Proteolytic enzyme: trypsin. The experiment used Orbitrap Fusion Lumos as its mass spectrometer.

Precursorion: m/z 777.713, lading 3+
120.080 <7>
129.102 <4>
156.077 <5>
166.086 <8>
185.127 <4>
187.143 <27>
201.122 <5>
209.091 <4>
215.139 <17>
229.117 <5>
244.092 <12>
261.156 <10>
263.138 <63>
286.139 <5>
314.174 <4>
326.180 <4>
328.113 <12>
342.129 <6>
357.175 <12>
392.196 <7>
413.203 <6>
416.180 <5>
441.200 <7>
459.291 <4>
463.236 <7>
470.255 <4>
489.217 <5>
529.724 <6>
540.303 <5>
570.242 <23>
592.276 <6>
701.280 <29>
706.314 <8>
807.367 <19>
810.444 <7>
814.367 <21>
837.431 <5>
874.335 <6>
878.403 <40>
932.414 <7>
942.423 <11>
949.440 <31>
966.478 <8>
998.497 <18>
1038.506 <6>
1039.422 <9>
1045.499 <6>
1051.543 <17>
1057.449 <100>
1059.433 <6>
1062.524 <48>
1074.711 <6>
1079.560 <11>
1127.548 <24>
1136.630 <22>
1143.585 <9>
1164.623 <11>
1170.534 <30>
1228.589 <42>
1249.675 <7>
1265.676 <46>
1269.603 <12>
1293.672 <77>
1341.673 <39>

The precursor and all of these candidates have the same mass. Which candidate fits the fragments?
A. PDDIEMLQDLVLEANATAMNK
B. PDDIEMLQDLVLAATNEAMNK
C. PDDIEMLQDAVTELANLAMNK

Option B.

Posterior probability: 0.99
Fragment ions: y1-H2O (129.10); int. LA (185.13); int. DI-CO (201.12); int. DI (229.12); int. QD (244.09); y2 (261.16); b3 (328.11); int. LQD (357.18); y3 (392.20); a4 (413.20); int. ATNE (416.18); b4 (441.20); y4 (463.24); b5 (570.24); y5 (592.28); b6 (701.28); y6 (706.31); y7 (807.37); b7 (814.37); y8 (878.40); y9-NH3 (932.41); b8 (942.42); y9 (949.44); y10-NH3 (1045.50); b9 (1057.45); y10 (1062.52); y11-H2O (1143.59); b10 (1170.53); b11 (1269.60)